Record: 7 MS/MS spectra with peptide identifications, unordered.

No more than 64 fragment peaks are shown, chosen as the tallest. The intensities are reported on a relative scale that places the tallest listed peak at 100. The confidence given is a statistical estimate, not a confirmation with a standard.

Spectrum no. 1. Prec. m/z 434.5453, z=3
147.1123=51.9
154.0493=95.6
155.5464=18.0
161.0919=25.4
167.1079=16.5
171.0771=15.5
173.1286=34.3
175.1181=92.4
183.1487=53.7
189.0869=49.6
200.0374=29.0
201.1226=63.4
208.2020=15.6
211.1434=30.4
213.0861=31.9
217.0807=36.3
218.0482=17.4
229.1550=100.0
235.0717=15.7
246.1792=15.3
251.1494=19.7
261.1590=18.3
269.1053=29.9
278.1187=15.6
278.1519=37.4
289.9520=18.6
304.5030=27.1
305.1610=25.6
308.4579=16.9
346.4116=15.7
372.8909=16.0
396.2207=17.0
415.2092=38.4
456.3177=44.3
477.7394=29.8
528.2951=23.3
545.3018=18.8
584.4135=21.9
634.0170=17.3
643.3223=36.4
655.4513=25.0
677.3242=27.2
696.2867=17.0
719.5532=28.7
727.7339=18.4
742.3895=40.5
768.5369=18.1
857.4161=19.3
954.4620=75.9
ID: ISM(ox)PDVDLHMK (almost certain)
Mods: oxidation on M3 | Chemical formula: C55H92N14O18S2 | Error: -1.1 ppm | Bond coverage: 9 of 10 | Protein: Neuroblast differentiation-associated protein AHNAK (AHNAK, Q09666)
Peak assignments:
147.1123=51.9 y1
154.0493=95.6 ?
155.5464=18.0 ?
161.0919=25.4 ?
167.1079=16.5 ?
171.0771=15.5 ?
173.1286=34.3 a2
175.1181=92.4 ?
183.1487=53.7 ?
189.0869=49.6 ?
200.0374=29.0 ?
201.1226=63.4 b2
208.2020=15.6 ?
211.1434=30.4 ?
213.0861=31.9 ?
217.0807=36.3 ?
218.0482=17.4 ?
229.1550=100.0 ?
235.0717=15.7 ?
246.1792=15.3 ?
251.1494=19.7 ?
261.1590=18.3 ?
269.1053=29.9 ?
278.1187=15.6 ?
278.1519=37.4 y2
289.9520=18.6 ?
304.5030=27.1 ?
305.1610=25.6 ?
308.4579=16.9 ?
346.4116=15.7 ?
372.8909=16.0 ?
396.2207=17.0 ?
415.2092=38.4 y3
456.3177=44.3 ?
477.7394=29.8 y8++
528.2951=23.3 y4
545.3018=18.8 ?
584.4135=21.9 ?
634.0170=17.3 ?
643.3223=36.4 y5
655.4513=25.0 ?
677.3242=27.2 int(PDVDLH)
696.2867=17.0 ?
719.5532=28.7 ?
727.7339=18.4 ?
742.3895=40.5 y6
768.5369=18.1 ?
857.4161=19.3 y7
954.4620=75.9 y8

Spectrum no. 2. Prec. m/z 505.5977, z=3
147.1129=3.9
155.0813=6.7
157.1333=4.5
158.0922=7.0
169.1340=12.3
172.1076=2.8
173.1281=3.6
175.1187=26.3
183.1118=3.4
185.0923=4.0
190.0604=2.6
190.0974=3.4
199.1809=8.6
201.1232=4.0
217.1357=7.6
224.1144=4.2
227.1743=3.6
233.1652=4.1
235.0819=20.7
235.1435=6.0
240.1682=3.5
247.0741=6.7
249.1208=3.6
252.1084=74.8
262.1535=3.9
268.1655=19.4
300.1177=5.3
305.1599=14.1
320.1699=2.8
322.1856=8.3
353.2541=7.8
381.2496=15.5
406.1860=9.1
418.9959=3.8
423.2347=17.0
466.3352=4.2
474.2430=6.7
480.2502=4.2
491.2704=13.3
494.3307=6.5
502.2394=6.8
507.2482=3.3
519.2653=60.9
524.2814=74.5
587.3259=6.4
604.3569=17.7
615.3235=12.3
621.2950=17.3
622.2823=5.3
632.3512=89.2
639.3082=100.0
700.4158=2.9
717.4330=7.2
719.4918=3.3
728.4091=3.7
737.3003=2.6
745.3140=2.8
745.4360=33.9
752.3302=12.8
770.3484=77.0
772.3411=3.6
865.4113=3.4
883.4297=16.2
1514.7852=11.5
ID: NHPGLLLMDTTFR (almost certain)
Mods: none | Chemical formula: C67H107N19O19S | Error: +0.1 ppm | Bond coverage: 10 of 12 | Protein: Pyruvate carboxylase, mitochondrial (PC, P11498)
Peak assignments:
147.1129=3.9 ?
155.0813=6.7 int(PG)
157.1333=4.5 ?
158.0922=7.0 y1-NH3
169.1340=12.3 ?
172.1076=2.8 ?
173.1281=3.6 ?
175.1187=26.3 y1
183.1118=3.4 ?
185.0923=4.0 ?
190.0604=2.6 ?
190.0974=3.4 ?
199.1809=8.6 int(LL-CO)
201.1232=4.0 ?
217.1357=7.6 ?
224.1144=4.2 a2
227.1743=3.6 int(LL)
233.1652=4.1 ?
235.0819=20.7 b2-NH3
235.1435=6.0 ?
240.1682=3.5 ?
247.0741=6.7 int(MD)
249.1208=3.6 int(TF)
252.1084=74.8 b2
262.1535=3.9 ?
268.1655=19.4 int(PGL)
300.1177=5.3 ?
305.1599=14.1 y2-NH3
320.1699=2.8 ?
322.1856=8.3 y2
353.2541=7.8 ?
381.2496=15.5 int(PGLL)
406.1860=9.1 b4
418.9959=3.8 ?
423.2347=17.0 y3
466.3352=4.2 ?
474.2430=6.7 ?
480.2502=4.2 ?
491.2704=13.3 a5
494.3307=6.5 int(PGLLL)
502.2394=6.8 b5-NH3
507.2482=3.3 ?
519.2653=60.9 b5
524.2814=74.5 y4
587.3259=6.4 ?
604.3569=17.7 a6
615.3235=12.3 b6-NH3
621.2950=17.3 y5-H2O
622.2823=5.3 y5-NH3
632.3512=89.2 b6
639.3082=100.0 y5
700.4158=2.9 ?
717.4330=7.2 ?
719.4918=3.3 ?
728.4091=3.7 b7-NH3
737.3003=2.6 ?
745.3140=2.8 ?
745.4360=33.9 b7
752.3302=12.8 y6-H2O
770.3484=77.0 y6
772.3411=3.6 ?
865.4113=3.4 ?
883.4297=16.2 y7
1514.7852=11.5 ?

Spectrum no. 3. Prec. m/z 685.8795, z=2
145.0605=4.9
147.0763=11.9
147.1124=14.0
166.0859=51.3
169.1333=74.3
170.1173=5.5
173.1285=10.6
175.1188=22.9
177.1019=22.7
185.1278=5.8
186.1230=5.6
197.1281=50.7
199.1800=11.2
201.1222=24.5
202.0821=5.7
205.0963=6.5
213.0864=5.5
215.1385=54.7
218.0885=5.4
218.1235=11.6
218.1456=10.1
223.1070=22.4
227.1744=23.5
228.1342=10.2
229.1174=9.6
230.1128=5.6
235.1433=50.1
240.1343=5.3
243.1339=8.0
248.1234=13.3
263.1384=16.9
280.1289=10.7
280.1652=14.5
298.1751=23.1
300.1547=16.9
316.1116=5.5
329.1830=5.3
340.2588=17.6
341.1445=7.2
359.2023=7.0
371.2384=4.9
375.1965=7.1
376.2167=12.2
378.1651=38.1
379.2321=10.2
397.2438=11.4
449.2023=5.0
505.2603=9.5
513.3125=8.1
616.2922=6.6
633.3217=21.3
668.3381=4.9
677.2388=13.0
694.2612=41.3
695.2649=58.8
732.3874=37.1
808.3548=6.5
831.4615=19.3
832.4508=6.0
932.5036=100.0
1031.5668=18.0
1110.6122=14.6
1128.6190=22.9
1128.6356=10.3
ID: EIPVTVVQETQK (almost certain)
Mods: none | Chemical formula: C60H103N15O21 | Error: -0.6 ppm | Bond coverage: 9 of 11 | Protein: Sentrin-specific protease 1 (SENP1, Q9P0U3)
Peak assignments:
145.0605=4.9 ?
147.0763=11.9 ?
147.1124=14.0 y1
166.0859=51.3 ?
169.1333=74.3 ?
170.1173=5.5 ?
173.1285=10.6 ?
175.1188=22.9 ?
177.1019=22.7 ?
185.1278=5.8 ?
186.1230=5.6 ?
197.1281=50.7 ?
199.1800=11.2 ?
201.1222=24.5 ?
202.0821=5.7 ?
205.0963=6.5 ?
213.0864=5.5 ?
215.1385=54.7 a2
218.0885=5.4 ?
218.1235=11.6 ?
218.1456=10.1 ?
223.1070=22.4 ?
227.1744=23.5 ?
228.1342=10.2 ?
229.1174=9.6 ?
230.1128=5.6 ?
235.1433=50.1 ?
240.1343=5.3 ?
243.1339=8.0 b2
248.1234=13.3 ?
263.1384=16.9 ?
280.1289=10.7 ?
280.1652=14.5 int(PVT-H2O)
298.1751=23.1 int(PVT)
300.1547=16.9 ?
316.1116=5.5 ?
329.1830=5.3 ?
340.2588=17.6 ?
341.1445=7.2 ?
359.2023=7.0 ?
371.2384=4.9 ?
375.1965=7.1 ?
376.2167=12.2 y3
378.1651=38.1 ?
379.2321=10.2 ?
397.2438=11.4 int(PVTV)
449.2023=5.0 ?
505.2603=9.5 y4
513.3125=8.1 ?
616.2922=6.6 y5-NH3
633.3217=21.3 y5
668.3381=4.9 ?
677.2388=13.0 ?
694.2612=41.3 ?
695.2649=58.8 ?
732.3874=37.1 y6
808.3548=6.5 ?
831.4615=19.3 y7
832.4508=6.0 ?
932.5036=100.0 y8
1031.5668=18.0 y9
1110.6122=14.6 y10-H2O
1128.6190=22.9 y10
1128.6356=10.3 ?

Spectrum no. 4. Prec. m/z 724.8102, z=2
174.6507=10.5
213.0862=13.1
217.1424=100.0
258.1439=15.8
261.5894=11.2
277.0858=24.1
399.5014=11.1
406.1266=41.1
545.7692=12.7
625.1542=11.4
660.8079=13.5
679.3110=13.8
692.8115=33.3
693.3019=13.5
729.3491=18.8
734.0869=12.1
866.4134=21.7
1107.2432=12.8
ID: M(ox)EELHNQEM(ox)QK (highly likely)
Mods: oxidation on M1 and oxidation on M9 | Chemical formula: C57H93N17O23S2 | Error: -0.9 ppm | Bond coverage: 3 of 10 | Protein: Splicing factor, proline- and glutamine-rich (SFPQ, P23246)
Peak assignments:
174.6507=10.5 ?
213.0862=13.1 b2-CH4SO
217.1424=100.0 ?
258.1439=15.8 y2-NH3
261.5894=11.2 ?
277.0858=24.1 b2
399.5014=11.1 ?
406.1266=41.1 b3
545.7692=12.7 ?
625.1542=11.4 ?
660.8079=13.5 ?
679.3110=13.8 y5
692.8115=33.3 parent-CH4SO++
693.3019=13.5 ?
729.3491=18.8 y6-CH4SO
734.0869=12.1 ?
866.4134=21.7 y7-CH4SO
1107.2432=12.8 ?

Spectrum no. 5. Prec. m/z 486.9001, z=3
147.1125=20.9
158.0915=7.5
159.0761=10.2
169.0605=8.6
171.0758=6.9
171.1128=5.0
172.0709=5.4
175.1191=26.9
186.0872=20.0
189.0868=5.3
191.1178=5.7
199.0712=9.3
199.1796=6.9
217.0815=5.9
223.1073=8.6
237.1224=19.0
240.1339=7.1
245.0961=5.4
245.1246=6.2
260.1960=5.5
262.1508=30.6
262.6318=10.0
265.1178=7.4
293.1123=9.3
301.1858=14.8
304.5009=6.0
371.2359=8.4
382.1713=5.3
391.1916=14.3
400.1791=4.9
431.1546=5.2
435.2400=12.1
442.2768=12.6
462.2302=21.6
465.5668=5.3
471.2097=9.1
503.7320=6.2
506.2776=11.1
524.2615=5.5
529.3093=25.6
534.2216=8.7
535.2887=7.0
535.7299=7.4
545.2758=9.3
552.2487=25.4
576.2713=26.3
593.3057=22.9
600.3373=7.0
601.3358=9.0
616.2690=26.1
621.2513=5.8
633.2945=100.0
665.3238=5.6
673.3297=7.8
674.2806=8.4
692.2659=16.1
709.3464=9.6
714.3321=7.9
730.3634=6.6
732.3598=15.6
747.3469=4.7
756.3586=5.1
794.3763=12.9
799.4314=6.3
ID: EREHLEM(ox)ELEK (highly likely)
Mods: oxidation on M7 | Chemical formula: C60H99N17O23S | Error: -2.4 ppm | Bond coverage: 5 of 10 | Protein: Kinectin (KTN1, Q86UP2)
Peak assignments:
147.1125=20.9 y1
158.0915=7.5 ?
159.0761=10.2 ?
169.0605=8.6 ?
171.0758=6.9 ?
171.1128=5.0 ?
172.0709=5.4 ?
175.1191=26.9 ?
186.0872=20.0 ?
189.0868=5.3 ?
191.1178=5.7 ?
199.0712=9.3 ?
199.1796=6.9 ?
217.0815=5.9 ?
223.1073=8.6 ?
237.1224=19.0 ?
240.1339=7.1 ?
245.0961=5.4 ?
245.1246=6.2 ?
260.1960=5.5 ?
262.1508=30.6 ?
262.6318=10.0 ?
265.1178=7.4 ?
293.1123=9.3 ?
301.1858=14.8 ?
304.5009=6.0 ?
371.2359=8.4 ?
382.1713=5.3 ?
391.1916=14.3 ?
400.1791=4.9 ?
431.1546=5.2 ?
435.2400=12.1 ?
442.2768=12.6 ?
462.2302=21.6 ?
465.5668=5.3 parent-CH4SO+++
471.2097=9.1 b7++
503.7320=6.2 ?
506.2776=11.1 ?
524.2615=5.5 ?
529.3093=25.6 ?
534.2216=8.7 ?
535.2887=7.0 ?
535.7299=7.4 b8++
545.2758=9.3 ?
552.2487=25.4 b4
576.2713=26.3 ?
593.3057=22.9 ?
600.3373=7.0 ?
601.3358=9.0 ?
616.2690=26.1 ?
621.2513=5.8 ?
633.2945=100.0 ?
665.3238=5.6 ?
673.3297=7.8 ?
674.2806=8.4 ?
692.2659=16.1 ?
709.3464=9.6 ?
714.3321=7.9 ?
730.3634=6.6 y6-CH4SO
732.3598=15.6 ?
747.3469=4.7 ?
756.3586=5.1 ?
794.3763=12.9 b6
799.4314=6.3 ?

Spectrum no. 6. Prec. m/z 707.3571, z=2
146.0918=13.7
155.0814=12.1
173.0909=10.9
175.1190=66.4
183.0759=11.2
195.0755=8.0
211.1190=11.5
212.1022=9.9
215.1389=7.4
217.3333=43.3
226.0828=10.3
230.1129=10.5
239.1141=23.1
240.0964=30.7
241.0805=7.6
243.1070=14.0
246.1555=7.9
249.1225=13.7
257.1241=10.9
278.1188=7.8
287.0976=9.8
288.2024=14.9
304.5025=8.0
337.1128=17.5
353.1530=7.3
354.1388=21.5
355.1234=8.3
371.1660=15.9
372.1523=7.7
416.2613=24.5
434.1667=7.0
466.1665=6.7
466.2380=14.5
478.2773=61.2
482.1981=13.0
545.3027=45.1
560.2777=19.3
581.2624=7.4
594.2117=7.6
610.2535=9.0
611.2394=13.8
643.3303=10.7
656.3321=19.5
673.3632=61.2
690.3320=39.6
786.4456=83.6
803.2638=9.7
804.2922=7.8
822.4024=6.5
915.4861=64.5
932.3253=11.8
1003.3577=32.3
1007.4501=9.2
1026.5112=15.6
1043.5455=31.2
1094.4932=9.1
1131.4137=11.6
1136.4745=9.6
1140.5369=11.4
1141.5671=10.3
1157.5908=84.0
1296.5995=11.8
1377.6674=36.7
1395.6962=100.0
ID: QQNQELQEQLR (almost certain)
Mods: none | Chemical formula: C57H96N20O22 | Error: -0.8 ppm | Bond coverage: 10 of 10 | Protein: Nuclear mitotic apparatus protein 1 (NUMA1, Q14980)
Peak assignments:
146.0918=13.7 ?
155.0814=12.1 ?
173.0909=10.9 ?
175.1190=66.4 y1
183.0759=11.2 ?
195.0755=8.0 ?
211.1190=11.5 ?
212.1022=9.9 ?
215.1389=7.4 ?
217.3333=43.3 ?
226.0828=10.3 ?
230.1129=10.5 ?
239.1141=23.1 b2-H2O
240.0964=30.7 b2-NH3
241.0805=7.6 ?
243.1070=14.0 int(QN)
246.1555=7.9 ?
249.1225=13.7 ?
257.1241=10.9 b2
278.1188=7.8 ?
287.0976=9.8 ?
288.2024=14.9 y2
304.5025=8.0 ?
337.1128=17.5 ?
353.1530=7.3 b3-H2O
354.1388=21.5 b3-NH3
355.1234=8.3 ?
371.1660=15.9 b3
372.1523=7.7 int(NQE)
416.2613=24.5 y3
434.1667=7.0 ?
466.1665=6.7 ?
466.2380=14.5 ?
478.2773=61.2 ?
482.1981=13.0 b4-NH3
545.3027=45.1 y4
560.2777=19.3 ?
581.2624=7.4 ?
594.2117=7.6 ?
610.2535=9.0 b5-H2O
611.2394=13.8 b5-NH3
643.3303=10.7 y10++
656.3321=19.5 y5-NH3
673.3632=61.2 y5
690.3320=39.6 ?
786.4456=83.6 y6
803.2638=9.7 ?
804.2922=7.8 ?
822.4024=6.5 ?
915.4861=64.5 y7
932.3253=11.8 ?
1003.3577=32.3 ?
1007.4501=9.2 ?
1026.5112=15.6 y8-NH3
1043.5455=31.2 y8
1094.4932=9.1 ?
1131.4137=11.6 ?
1136.4745=9.6 ?
1140.5369=11.4 ?
1141.5671=10.3 ?
1157.5908=84.0 y9
1296.5995=11.8 ?
1377.6674=36.7 ?
1395.6962=100.0 ?

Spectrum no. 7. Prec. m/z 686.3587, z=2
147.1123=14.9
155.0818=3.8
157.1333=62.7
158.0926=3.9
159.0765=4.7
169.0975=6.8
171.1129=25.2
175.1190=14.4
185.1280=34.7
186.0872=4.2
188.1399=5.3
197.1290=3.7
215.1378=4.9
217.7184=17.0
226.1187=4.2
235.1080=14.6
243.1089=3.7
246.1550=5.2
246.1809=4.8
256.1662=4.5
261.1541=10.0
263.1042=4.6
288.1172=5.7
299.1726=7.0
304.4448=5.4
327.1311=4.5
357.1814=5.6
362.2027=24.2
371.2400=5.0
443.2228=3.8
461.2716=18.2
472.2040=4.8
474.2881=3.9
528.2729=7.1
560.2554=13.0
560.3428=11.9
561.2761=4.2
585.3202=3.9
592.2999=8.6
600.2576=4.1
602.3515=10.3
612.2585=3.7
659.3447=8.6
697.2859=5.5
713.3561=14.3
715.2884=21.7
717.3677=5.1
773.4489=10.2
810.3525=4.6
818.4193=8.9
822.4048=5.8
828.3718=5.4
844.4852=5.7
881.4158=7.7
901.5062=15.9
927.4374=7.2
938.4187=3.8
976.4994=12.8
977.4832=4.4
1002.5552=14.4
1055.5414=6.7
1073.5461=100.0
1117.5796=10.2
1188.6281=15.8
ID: GLQPGTTDQDLVK (almost certain)
Mods: none | Chemical formula: C58H98N16O22 | Error: -1.0 ppm | Bond coverage: 9 of 12 | Protein: RNA-binding motif, single-stranded-interacting protein 2 (RBMS2, Q15434)
Peak assignments:
147.1123=14.9 y1
155.0818=3.8 ?
157.1333=62.7 ?
158.0926=3.9 ?
159.0765=4.7 ?
169.0975=6.8 ?
171.1129=25.2 b2
175.1190=14.4 ?
185.1280=34.7 ?
186.0872=4.2 ?
188.1399=5.3 ?
197.1290=3.7 ?
215.1378=4.9 ?
217.7184=17.0 ?
226.1187=4.2 ?
235.1080=14.6 ?
243.1089=3.7 ?
246.1550=5.2 ?
246.1809=4.8 y2
256.1662=4.5 ?
261.1541=10.0 ?
263.1042=4.6 ?
288.1172=5.7 ?
299.1726=7.0 b3
304.4448=5.4 ?
327.1311=4.5 ?
357.1814=5.6 ?
362.2027=24.2 ?
371.2400=5.0 ?
443.2228=3.8 ?
461.2716=18.2 ?
472.2040=4.8 int(DQDL)
474.2881=3.9 y4
528.2729=7.1 y10-H2O++
560.2554=13.0 ?
560.3428=11.9 ?
561.2761=4.2 ?
585.3202=3.9 y5-NH3
592.2999=8.6 y11-H2O++
600.2576=4.1 int(PGTTDQ)
602.3515=10.3 y5
612.2585=3.7 ?
659.3447=8.6 ?
697.2859=5.5 ?
713.3561=14.3 ?
715.2884=21.7 ?
717.3677=5.1 y6
773.4489=10.2 ?
810.3525=4.6 ?
818.4193=8.9 y7
822.4048=5.8 ?
828.3718=5.4 ?
844.4852=5.7 ?
881.4158=7.7 b9-NH3
901.5062=15.9 ?
927.4374=7.2 ?
938.4187=3.8 ?
976.4994=12.8 y9
977.4832=4.4 ?
1002.5552=14.4 ?
1055.5414=6.7 y10-H2O
1073.5461=100.0 y10
1117.5796=10.2 ?
1188.6281=15.8 ?

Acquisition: In terms of species, the sample is from Homo sapiens. Digestion protease: trypsin. The instrument in this experiment was Q Exactive HF. These are deconvoluted peaks, so an ion of higher charge, the precursor included, can appear at its 1+ m/z.